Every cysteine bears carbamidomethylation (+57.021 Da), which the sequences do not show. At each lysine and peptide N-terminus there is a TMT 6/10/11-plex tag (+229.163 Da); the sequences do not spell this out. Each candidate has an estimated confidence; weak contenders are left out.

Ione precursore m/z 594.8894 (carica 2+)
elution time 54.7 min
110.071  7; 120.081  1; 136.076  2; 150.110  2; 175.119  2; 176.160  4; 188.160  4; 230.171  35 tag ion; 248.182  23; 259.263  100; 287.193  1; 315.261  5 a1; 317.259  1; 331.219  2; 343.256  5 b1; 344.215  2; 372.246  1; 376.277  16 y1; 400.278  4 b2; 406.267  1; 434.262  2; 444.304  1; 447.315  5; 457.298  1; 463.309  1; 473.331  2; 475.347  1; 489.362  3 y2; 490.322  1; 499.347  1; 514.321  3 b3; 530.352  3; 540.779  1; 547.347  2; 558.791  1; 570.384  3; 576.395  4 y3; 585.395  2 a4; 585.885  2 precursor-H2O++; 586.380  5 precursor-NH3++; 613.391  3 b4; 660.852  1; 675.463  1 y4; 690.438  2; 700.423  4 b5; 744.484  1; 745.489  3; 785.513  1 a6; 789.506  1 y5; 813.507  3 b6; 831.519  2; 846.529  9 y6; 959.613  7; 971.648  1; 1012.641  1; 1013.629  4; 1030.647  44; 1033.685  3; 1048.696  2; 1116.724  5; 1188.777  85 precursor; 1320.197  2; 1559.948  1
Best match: LGNVSLK [confident]
Elemental formula: C48[13C]8H99N11[15N]2O14
Theoretical neutral mass: 1187.7644 Da
Precursor mass error: -0.1 ppm
Matched intensity: 42%
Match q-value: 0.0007
Source protein: DNA repair protein RecO (recO, P42095)
Protein's organism: Bacillus subtilis
Measured neutral mass: 1187.764 Da
Order not fixed by the main ion series: none

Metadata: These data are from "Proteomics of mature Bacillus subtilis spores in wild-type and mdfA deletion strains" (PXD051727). The sample was taken from Bacillus subtilis PY79. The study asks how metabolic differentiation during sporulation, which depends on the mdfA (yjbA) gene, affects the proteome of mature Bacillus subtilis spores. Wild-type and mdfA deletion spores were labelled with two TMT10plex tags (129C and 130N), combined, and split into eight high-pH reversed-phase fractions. Recorded for this sample: strain: PY79; material: mature spores; extract: high pH reversed-phase peptide fraction; fraction: 7. Digestion was done with trypsin. Spectra were acquired on Orbitrap Fusion.